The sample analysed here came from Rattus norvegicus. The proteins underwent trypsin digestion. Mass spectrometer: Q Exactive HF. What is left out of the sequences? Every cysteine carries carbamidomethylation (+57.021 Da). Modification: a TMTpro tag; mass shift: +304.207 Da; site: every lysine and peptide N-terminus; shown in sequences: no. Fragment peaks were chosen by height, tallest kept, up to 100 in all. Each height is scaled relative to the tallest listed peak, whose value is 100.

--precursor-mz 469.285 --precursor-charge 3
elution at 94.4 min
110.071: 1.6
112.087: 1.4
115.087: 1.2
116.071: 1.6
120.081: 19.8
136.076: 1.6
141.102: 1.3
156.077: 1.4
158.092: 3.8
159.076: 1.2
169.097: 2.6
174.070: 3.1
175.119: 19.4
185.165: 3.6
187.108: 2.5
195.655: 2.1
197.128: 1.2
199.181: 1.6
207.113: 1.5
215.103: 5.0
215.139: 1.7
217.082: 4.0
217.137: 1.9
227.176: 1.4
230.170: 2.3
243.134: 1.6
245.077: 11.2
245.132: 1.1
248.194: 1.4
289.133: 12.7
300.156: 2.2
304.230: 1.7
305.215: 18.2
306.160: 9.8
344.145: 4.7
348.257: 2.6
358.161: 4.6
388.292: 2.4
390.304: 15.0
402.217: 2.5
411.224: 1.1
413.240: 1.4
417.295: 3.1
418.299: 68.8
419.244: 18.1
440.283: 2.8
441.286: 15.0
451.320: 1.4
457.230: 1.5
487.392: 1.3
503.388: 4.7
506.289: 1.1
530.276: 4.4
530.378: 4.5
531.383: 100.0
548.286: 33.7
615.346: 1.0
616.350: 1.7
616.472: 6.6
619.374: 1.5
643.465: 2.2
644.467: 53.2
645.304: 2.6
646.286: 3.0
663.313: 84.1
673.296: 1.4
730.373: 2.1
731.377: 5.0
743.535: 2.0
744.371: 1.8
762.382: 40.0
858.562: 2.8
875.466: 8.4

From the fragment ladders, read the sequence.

Precursor m/z = 469.285, charge = 3+, neutral mass = 1404.833 Da.

In the y series, reading runs from the C-terminus and begins at water plus a proton (19.018):
y1 175.119: +156.101 = R
y2 306.160: +131.041 = M
y3 419.244: +113.084 = L/I
y4 548.286: +129.042 = E
y5 663.313: +115.027 = D
y6 762.382: +99.069 = V
y7 875.466: +113.084 = L/I
Final y -> MH+: 530.37 = possibly L/I + L/I, after taking off the terminal +304.21

b-ion ladder, read starting at the N-terminus, from a single proton (1.007):
b1 418.299: +417.292 = L/I with the terminal +304.21
b2 531.383: +113.084 = L/I
b3 644.467: +113.084 = L/I
b4 743.535: +99.068 = V
b5 858.562: +115.027 = D

The assignment is ILLVDEIMR, and calculation gives its mass as 1404.834 Da. The mass differences alone cannot distinguish L from I.

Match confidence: 0.99
Fragment annotation: 175.119 is y1, 306.160 is y2, 419.244 is y3, 548.286 is y4, 663.313 is y5, 762.382 is y6, 875.466 is y7, 418.299 is b1, 531.383 is b2, 644.467 is b3, 743.535 is b4, 858.562 is b5, 158.092 is y1-NH3, 289.133 is y2-NH3, 402.217 is y3-NH3, 530.276 is y4-H2O, 645.304 is y5-H2O, 646.286 is y5-NH3, 744.371 is y6-H2O, 390.304 is a1, 503.388 is a2, 616.472 is a3, 187.108 is int(VD-CO), 199.181 is int(LL-CO), 215.103 is int(VD), 215.139 is int(EI-CO), 217.082 is int(DE-CO), 217.137 is int(IM-CO), 227.176 is int(LL), 243.134 is int(EI), 245.077 is int(DE), 245.132 is int(IM), 344.145 is int(VDE), 358.161 is int(DEI), 457.230 is int(LVDE), 112.087 is immonium R-NH3, 305.215 is intact tag